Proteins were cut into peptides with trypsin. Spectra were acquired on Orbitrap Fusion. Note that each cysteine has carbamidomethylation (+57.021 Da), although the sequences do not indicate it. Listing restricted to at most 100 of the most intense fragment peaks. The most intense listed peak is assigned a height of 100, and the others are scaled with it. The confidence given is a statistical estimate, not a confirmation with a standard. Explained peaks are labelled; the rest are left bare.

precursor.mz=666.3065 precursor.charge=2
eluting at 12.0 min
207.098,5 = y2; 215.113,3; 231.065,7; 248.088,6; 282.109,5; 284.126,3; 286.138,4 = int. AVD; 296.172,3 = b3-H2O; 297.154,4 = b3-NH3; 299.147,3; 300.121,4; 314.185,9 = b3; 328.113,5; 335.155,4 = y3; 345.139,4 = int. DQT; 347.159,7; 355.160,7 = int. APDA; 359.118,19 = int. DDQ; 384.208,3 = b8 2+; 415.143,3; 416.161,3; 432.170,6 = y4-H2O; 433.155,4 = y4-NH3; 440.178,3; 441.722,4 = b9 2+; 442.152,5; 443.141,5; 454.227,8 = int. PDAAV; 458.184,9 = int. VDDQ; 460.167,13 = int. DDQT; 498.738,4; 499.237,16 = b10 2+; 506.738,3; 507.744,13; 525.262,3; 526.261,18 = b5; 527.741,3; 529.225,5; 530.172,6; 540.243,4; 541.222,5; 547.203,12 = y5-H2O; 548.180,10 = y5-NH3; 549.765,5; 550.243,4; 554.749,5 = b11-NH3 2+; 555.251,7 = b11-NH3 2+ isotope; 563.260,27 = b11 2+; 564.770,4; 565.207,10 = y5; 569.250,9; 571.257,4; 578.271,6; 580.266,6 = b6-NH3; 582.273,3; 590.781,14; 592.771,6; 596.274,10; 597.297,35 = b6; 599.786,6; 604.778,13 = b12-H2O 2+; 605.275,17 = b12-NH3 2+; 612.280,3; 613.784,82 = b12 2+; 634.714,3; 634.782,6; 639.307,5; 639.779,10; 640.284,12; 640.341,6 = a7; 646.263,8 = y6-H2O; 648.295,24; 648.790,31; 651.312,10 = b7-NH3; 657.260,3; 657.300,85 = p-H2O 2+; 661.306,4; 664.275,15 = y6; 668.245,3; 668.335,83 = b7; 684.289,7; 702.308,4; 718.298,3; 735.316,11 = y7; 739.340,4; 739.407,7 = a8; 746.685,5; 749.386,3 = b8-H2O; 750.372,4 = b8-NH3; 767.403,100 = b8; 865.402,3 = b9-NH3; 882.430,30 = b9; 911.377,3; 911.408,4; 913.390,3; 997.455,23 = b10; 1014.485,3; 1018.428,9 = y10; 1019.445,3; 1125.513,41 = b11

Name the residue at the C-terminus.
Serine, i.e. S.

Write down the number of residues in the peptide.
13 residues in total.

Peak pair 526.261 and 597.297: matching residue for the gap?
The peaks are 71.036 apart, matching alanine (A) with residue mass 71.037.

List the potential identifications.
1. KNAPDAAVDDQTS: 0.99

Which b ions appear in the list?
b3, b5, b6, b7, b8, b9, b10, b11 and b12.

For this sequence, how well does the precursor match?
The deviation from the calculated m/z of 666.3073 is -1.2 ppm.

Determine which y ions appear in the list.
y2, y3, y5, y6, y7 and y10.